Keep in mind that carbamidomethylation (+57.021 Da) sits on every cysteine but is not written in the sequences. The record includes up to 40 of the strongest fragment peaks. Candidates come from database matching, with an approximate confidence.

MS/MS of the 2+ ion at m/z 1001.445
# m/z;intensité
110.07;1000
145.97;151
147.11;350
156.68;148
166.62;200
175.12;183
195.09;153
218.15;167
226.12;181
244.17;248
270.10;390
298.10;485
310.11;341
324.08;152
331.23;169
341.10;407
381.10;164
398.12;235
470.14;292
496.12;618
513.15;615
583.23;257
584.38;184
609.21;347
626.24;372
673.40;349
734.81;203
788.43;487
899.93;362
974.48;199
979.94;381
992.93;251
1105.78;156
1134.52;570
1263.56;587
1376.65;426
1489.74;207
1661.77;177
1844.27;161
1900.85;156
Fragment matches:
147.11 → y1 +K
218.15 → y2 +A
331.23 → y3 +L
673.40 → y6 +RAD
788.43 → y7 +D
974.48 → y9 +AD
1134.52 → y10 +C
1263.56 → y11 +E
1376.65 → y12 +L
1489.74 → y13 +L
1661.77 → y15 +GD
899.93 → y16 2+ +H
341.10 → b2 +[Carbamyl]-CH
398.12 → b3 +G
513.15 → b4 +D
626.24 → b5 +L
992.93 → precursor-NH3 2+
195.09 → internal-HG
310.11 → internal-HGD
110.07 → immonium H
Best match: [Carbamyl]-CHGDLLECADDRADLAK
Confidence: very strong
Other possibilities: nothing close
Mods: carbamylation on the N-terminus; Elemental formula: C79H128N26O31S2; Calculated monoisotopic mass: 2000.8680 Da; Protein's organism: Homo sapiens; Order not fixed by the main ion series: A9-D10, R12-D14

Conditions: The sample was obtained from Homo sapiens. Recorded for this sample: clinical group: histologically normal; time: adult; material: kidney; extract: basic reversed-phase peptide fractionation; method: basic reversed-phase fractionation, LTQ Orbitrap Velos; fraction: 10. For these spectra the fragmentation method was HCD.